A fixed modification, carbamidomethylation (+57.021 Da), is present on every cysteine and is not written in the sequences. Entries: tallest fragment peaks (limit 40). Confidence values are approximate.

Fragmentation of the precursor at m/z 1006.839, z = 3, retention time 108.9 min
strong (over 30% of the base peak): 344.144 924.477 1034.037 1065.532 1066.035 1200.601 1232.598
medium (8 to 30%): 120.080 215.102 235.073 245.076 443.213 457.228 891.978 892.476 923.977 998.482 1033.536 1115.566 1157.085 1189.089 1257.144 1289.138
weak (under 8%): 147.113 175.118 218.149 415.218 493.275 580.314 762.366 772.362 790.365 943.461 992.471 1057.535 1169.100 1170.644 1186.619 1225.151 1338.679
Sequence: VDEVLSM(+15.99)VPADPFRLM(+15.99)LSTSAFSFQAK (highly likely)
Modifications: oxidation on M7 and oxidation on M16
Elemental formula: C135H212N32O42S2
Protein match: Dense granule protein GRA12 (GRA12, S8GHD8)
Measured neutral mass: 3017.495 Da
Ion assignments: 147.113 = y1, 218.149 = y2, 493.275 = y4, 580.314 = y5, 923.977 = y16(2+), 1065.532 = y19(2+), 215.102 = b2, 344.144 = b3, 443.213 = b4, 790.365 = b7, 891.978 = y16-64(2+), 1033.536 = y19-64(2+), 415.218 = a4, 762.366 = a7, 457.228 = DEVL internal, 120.080 = immonium F, 892.476 = y16-64(2+) M+1, 924.477 = y16(2+) M+1, 1034.037 = y19-64(2+) M+1

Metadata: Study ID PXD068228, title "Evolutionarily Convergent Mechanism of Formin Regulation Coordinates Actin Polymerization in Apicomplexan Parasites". The sample originates from Toxoplasma gondii ME49. Sample conditions: strain: ME49; extract: in-gel tryptic digest. The digestion used trypsin. For these measurements the instrument was Orbitrap Eclipse.